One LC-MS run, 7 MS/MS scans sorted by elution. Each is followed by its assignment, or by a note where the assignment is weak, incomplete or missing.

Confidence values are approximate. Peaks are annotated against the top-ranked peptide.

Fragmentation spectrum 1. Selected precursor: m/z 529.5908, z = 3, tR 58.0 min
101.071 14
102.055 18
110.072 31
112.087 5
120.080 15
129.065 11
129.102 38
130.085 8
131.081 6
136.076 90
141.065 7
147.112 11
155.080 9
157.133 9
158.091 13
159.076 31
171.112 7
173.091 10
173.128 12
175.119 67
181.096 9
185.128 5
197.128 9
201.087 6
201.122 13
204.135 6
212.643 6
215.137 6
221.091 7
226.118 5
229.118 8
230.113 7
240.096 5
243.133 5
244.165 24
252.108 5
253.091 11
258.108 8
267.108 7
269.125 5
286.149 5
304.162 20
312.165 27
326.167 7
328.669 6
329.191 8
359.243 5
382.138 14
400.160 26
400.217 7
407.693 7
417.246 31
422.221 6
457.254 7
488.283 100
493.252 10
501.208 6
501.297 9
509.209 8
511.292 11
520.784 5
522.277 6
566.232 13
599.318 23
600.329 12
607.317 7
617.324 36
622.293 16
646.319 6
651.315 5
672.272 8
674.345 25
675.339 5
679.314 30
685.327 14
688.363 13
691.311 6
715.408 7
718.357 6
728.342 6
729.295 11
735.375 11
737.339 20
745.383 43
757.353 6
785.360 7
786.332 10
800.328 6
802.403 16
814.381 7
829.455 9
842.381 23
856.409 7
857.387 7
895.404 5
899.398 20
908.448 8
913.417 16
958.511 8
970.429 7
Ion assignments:
- 175.119: y1
- 304.162: y2
- 417.246: y3
- 488.283: y4
- 617.324: y5
- 688.363: y6
- 745.383: y7
- 908.448: y8
- 737.339: y14++
- 171.112: b2
- 493.252: b6
- 679.314: b7
- 842.381: b8
- 899.398: b9
- 970.429: b10
- 158.091: y1-NH3
- 286.149: y2-H2O
- 400.217: y3-NH3
- 599.318: y5-H2O
- 728.342: y14-H2O++
- 814.381: a8
- 101.071: GA-CO internal
- 129.065: GA internal
- 157.133: AL-CO internal
- 173.091: AE-CO internal
- 185.128: AL internal
- 201.087: AE internal
- 215.137: LE-CO internal
- 221.091: YG internal
- 230.113: AE[+57.0215]-CO internal
- 240.096: AE[+57.0215]-H2O internal
- 243.133: LE internal
- 252.108: GGH internal
- 258.108: AE[+57.0215] internal
- 102.055: imm(E)
- 110.072: imm(H)
- 112.087: imm(R-NH3)
- 136.076: imm(Y)
Likeliest peptide: IGGHGAE[+57.0215]YGAEALER
ID confidence: 0.55
Lower-ranked matches: IGGH[+57.0215]GAEYGAEALER - 0.15; another sequence or form - 0.30

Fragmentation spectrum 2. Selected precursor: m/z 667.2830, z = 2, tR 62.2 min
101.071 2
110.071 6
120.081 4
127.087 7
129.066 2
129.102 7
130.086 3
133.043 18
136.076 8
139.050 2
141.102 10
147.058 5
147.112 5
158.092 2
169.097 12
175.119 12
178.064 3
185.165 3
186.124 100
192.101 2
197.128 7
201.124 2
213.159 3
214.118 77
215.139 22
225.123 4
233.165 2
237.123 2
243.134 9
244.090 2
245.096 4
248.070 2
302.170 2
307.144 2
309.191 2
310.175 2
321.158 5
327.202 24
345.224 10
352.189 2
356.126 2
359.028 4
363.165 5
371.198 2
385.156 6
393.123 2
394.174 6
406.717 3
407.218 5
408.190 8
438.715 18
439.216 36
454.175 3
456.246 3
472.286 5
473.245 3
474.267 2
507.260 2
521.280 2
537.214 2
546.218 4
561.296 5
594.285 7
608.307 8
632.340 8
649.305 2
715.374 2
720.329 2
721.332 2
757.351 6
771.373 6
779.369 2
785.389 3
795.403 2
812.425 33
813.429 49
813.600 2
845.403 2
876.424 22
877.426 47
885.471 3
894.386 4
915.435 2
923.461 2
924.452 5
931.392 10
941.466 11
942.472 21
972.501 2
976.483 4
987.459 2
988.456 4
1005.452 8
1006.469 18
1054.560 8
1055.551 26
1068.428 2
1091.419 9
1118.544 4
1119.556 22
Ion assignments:
- 147.112: y1
- 321.158: y2
- 408.190: y3
- 521.280: y4
- 608.307: y5
- 771.373: y6
- 931.392: y7
- 1091.419: y8
- 546.218: y8++
- 243.134: b2
- 129.102: y1-H2O
- 130.086: y1-NH3
- 537.214: y8-H2O++
- 225.123: b2-H2O
- 385.156: b3-H2O
- 215.139: a2
- 133.043: imm(C(cam))
- 136.076: imm(Y)
Likeliest peptide: EIC[+57.0215]C[+57.0215]YSISC[+71.0371]K
ID confidence: 0.40
Lower-ranked matches: another sequence or form - 0.60

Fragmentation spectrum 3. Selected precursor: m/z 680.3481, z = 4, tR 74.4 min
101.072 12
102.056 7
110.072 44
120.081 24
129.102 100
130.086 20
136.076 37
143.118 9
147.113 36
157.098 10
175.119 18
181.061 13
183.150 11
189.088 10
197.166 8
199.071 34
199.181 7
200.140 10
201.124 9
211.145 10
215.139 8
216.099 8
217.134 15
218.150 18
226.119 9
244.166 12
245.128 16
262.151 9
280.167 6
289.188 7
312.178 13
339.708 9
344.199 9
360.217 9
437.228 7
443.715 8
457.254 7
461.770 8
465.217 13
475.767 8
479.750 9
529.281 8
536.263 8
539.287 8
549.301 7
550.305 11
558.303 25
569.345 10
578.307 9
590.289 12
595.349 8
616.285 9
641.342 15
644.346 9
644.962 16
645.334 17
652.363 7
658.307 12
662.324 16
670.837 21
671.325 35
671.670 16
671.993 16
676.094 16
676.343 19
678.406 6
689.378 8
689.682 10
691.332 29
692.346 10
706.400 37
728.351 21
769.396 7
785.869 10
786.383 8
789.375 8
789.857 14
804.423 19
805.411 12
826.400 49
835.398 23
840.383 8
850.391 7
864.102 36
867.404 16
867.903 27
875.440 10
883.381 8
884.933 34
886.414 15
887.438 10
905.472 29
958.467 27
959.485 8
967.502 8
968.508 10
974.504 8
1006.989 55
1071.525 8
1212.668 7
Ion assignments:
- 147.113: y1
- 218.150: y2
- 289.188: y3
- 539.287: y5
- 652.363: y6
- 728.351: y12++
- 785.869: y13++
- 835.398: y14++
- 884.933: y15++
- 590.289: y15+++
- 958.467: y16++
- 1006.989: y17++
- 671.670: y17+++
- 826.400: y22+++
- 864.102: y23+++
- 569.345: b6
- 706.400: b7
- 475.767: b9++
- 689.682: b18+++
- 129.102: y1-H2O
- 130.086: y1-NH3
- 200.140: y2-H2O
- 201.124: y2-NH3
- 689.378: b7-NH3
- 678.406: a7
- 676.094: precursor-NH3++++
- 344.199: PFV internal
- 101.072: imm(Q)
- 102.056: imm(E)
- 110.072: imm(H)
- 120.081: imm(F)
- 136.076: imm(Y)
- 676.343: precursor-NH3++++ 13C
Likeliest peptide: KLGAQAHPFVVDC[+57.0215]SQRE[+14.0157]EIYSAAK
ID confidence: 0.30
Lower-ranked matches: KLGAQAHPFVVDC[+57.0215]SQREE[+14.0157]IYSAAK - 0.30; KLGAQAHPFVVDC[+57.0215]SQR[+14.0157]EEIYSAAK - 0.25; another sequence or form - 0.15
Species: Mus musculus

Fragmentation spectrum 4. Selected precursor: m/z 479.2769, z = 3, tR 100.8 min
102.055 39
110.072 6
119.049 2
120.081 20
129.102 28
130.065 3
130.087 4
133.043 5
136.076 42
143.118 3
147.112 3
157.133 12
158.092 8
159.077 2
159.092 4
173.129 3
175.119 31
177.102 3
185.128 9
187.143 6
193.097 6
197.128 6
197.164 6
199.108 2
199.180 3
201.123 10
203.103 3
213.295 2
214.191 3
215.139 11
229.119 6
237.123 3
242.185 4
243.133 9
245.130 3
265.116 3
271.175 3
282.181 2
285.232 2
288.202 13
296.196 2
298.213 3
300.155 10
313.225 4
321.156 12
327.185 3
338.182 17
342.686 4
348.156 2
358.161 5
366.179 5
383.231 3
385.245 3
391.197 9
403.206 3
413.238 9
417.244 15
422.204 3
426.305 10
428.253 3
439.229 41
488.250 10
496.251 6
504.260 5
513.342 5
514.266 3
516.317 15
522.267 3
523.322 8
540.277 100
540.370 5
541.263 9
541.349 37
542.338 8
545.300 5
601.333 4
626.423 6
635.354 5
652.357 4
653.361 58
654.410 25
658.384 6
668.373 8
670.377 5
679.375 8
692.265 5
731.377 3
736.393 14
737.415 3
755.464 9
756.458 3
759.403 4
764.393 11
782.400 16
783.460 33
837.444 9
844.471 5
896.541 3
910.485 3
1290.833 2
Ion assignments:
- 175.119: y1
- 338.182: y2
- 439.229: y3
- 540.277: y4
- 653.361: y5
- 327.185: y5++
- 782.400: y6
- 242.185: b2
- 313.225: b3
- 426.305: b4
- 271.175: b5++
- 654.410: b6
- 783.460: b7
- 896.541: b8
- 158.092: y1-NH3
- 321.156: y2-NH3
- 422.204: y3-NH3
- 522.267: y4-H2O
- 635.354: y5-H2O
- 764.393: y6-H2O
- 296.196: b3-NH3
- 523.322: b5-H2O
- 383.231: b7-H2O++
- 214.191: a2
- 285.232: a3
- 626.423: a6
- 755.464: a7
- 157.133: LA-CO internal
- 185.128: LA internal
- 187.143: IT-CO internal
- 197.128: IT-H2O internal
- 201.123: LD-CO internal
- 203.103: TT internal
- 215.139: IT internal
- 229.119: LD internal
- 237.123: TY-CO internal
- 243.133: IE internal
- 265.116: TY internal
- 298.213: LAL internal
- 300.155: ALD internal
- 358.161: DIE internal
- 413.238: LALD internal
- 102.055: imm(E)
- 136.076: imm(Y)
Likeliest peptide: KLALDIEITTYR
ID confidence: 0.99
Elemental formula: C65H110N16O20
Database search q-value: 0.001
Species: Mus musculus
Residues whose order the peaks leave open: K1-L2

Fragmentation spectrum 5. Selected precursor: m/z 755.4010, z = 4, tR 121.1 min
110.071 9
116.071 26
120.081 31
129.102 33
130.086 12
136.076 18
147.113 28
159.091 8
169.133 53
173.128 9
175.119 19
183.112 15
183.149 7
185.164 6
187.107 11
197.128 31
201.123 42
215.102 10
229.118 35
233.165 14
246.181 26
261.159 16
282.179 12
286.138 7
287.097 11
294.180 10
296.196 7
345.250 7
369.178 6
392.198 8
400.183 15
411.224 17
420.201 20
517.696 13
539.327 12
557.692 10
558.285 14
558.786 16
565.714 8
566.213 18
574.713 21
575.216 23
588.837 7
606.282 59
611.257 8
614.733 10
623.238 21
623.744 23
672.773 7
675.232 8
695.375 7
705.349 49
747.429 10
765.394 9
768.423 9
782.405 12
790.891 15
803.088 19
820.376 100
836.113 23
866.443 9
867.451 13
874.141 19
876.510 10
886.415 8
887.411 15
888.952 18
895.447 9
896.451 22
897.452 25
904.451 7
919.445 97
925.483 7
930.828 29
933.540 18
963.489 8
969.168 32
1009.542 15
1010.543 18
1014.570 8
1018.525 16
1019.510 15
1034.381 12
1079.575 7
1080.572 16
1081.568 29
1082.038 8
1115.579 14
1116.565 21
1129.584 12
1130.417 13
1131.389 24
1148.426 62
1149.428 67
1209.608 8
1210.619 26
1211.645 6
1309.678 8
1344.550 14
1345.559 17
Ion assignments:
- 147.113: y1
- 246.181: y2
- 345.250: y3
- 173.128: y3++
- 876.510: y7
- 933.540: y8
- 588.837: y10++
- 790.891: y14++
- 888.952: y16++
- 765.394: y20+++
- 803.088: y21+++
- 836.113: y22+++
- 930.828: y25+++
- 969.168: y26+++
- 229.118: b2
- 286.138: b3
- 400.183: b4
- 129.102: y1-H2O
- 130.086: y1-NH3
- 201.123: a2
- 287.097: DGN internal
- 120.081: imm(F)
- 136.076: imm(Y)
Likeliest peptide: IDGNLVIRPYTPVSSDDDKGFVD[+57.0215]LVVK
ID confidence: 0.60
Lower-ranked matches: another sequence or form - 0.40

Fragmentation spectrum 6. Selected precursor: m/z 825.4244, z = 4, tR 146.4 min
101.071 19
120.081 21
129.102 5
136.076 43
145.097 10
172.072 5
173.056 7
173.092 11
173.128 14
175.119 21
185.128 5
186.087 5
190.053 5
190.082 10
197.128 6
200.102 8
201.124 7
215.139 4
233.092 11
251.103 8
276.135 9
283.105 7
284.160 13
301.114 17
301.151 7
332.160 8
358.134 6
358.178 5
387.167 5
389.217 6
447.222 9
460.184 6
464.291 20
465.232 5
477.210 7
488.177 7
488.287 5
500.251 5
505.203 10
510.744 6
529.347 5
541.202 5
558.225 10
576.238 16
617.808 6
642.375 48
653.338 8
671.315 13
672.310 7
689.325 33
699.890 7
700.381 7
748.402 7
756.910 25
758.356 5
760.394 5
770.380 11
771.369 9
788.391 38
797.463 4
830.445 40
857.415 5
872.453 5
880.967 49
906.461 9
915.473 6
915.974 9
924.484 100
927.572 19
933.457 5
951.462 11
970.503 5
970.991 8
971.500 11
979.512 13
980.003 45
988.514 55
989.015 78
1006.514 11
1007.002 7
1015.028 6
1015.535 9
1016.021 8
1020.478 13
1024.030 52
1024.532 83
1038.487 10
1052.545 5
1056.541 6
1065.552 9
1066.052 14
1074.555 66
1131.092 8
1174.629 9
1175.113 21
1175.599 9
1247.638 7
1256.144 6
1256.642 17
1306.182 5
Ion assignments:
- 175.119: y1
- 529.347: y4
- 927.572: y7
- 464.291: y7++
- 642.375: y10++
- 699.890: y11++
- 756.910: y12++
- 830.445: y13++
- 880.967: y14++
- 924.484: y15++
- 988.514: y16++
- 1024.030: y17++
- 1074.555: y18++
- 1131.092: y19++
- 1256.144: y21++
- 173.056: b2
- 301.114: b3
- 358.134: b4
- 505.203: b5
- 576.238: b6
- 689.325: b7
- 788.391: b8
- 951.462: b9
- 1038.487: b10
- 797.463: y6-NH3
- 748.402: y12-NH3++
- 872.453: y14-NH3++
- 915.473: y15-H2O++
- 915.974: y15-NH3++
- 979.512: y16-H2O++
- 980.003: y16-NH3++
- 1015.028: y17-H2O++
- 1065.552: y18-H2O++
- 1066.052: y18-NH3++
- 1247.638: y21-NH3++
- 283.105: b3-H2O
- 488.177: b5-NH3
- 558.225: b6-H2O
- 671.315: b7-H2O
- 770.380: b8-H2O
- 771.369: b8-NH3
- 1020.478: b10-H2O
- 477.210: a5
- 760.394: a8
- 145.097: TA-CO internal
- 173.092: TA internal
- 173.128: SI-CO internal
- 185.128: AL internal
- 186.087: GQ internal
- 197.128: IT-H2O internal
- 200.102: AQ internal
- 201.124: SI internal
- 215.139: IT internal
- 233.092: YS-H2O internal
- 251.103: YS internal
- 276.135: GFA internal
- 301.151: TAQ internal
- 389.217: GFAL internal
- 465.232: YSIT internal
- 101.071: imm(Q)
- 120.081: imm(F)
- 136.076: imm(Y)
- 989.015: y16++ 13C
- 1015.535: y17-H2O++ 13C
- 1024.532: y17++ 13C
- 1256.642: y21++ 13C
Likeliest peptide: N[+0.9840]GQGFALVYSITAQSTFNDLQDLREQILR
ID confidence: 0.95
Elemental formula: C145H228N40O48
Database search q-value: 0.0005
Residues whose order the peaks leave open: N1-G2, L20-D22, L23-E25, Q26-L28

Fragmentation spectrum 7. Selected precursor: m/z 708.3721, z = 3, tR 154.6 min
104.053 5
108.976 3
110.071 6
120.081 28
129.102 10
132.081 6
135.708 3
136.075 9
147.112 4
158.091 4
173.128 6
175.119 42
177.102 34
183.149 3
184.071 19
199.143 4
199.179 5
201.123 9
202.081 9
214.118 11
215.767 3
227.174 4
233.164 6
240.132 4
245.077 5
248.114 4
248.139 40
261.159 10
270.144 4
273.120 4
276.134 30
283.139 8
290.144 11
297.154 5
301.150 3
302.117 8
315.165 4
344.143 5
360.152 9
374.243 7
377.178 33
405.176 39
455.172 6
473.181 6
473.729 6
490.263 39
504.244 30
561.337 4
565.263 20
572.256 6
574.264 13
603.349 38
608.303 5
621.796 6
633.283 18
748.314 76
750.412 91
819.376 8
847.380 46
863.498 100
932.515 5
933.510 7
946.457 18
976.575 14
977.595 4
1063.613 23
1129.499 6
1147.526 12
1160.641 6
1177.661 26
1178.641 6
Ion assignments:
- 175.119: y1
- 290.144: y2
- 377.178: y3
- 490.263: y4
- 603.349: y5
- 750.412: y6
- 863.498: y7
- 976.575: y8
- 1063.613: y9
- 1177.661: y10
- 276.134: b2
- 405.176: b3
- 504.244: b4
- 633.283: b5
- 748.314: b6
- 847.380: b7
- 946.457: b8
- 1147.526: b10
- 158.091: y1-NH3
- 273.120: y2-NH3
- 360.152: y3-NH3
- 1160.641: y10-NH3
- 1129.499: b10-H2O
- 177.102: a1
- 248.139: a2
- 173.128: SI-CO internal
- 184.071: NS-H2O internal
- 199.143: VV internal
- 199.179: IL-CO internal
- 201.123: SI internal
- 202.081: NS internal
- 214.118: VN internal
- 227.174: IL internal
- 233.164: LF-CO internal
- 245.077: ED internal
- 261.159: LF internal
- 283.139: VNS-H2O internal
- 297.154: NSI-H2O internal
- 301.150: VNS internal
- 315.165: NSI internal
- 344.143: VED internal
- 374.243: ILF internal
- 120.081: imm(F)
Likeliest peptide: [+57.0215]-FAEVEDVVNSILFLLSDR
ID confidence: 0.75
Lower-ranked matches: another sequence or form - 0.25

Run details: The sample was prepared from Mus musculus. Recorded for this sample: genotype: wild type; material: bladder; extract: integral membrane fraction (carbonate-extracted); time: adult. Enzymatic digestion was performed using trypsin.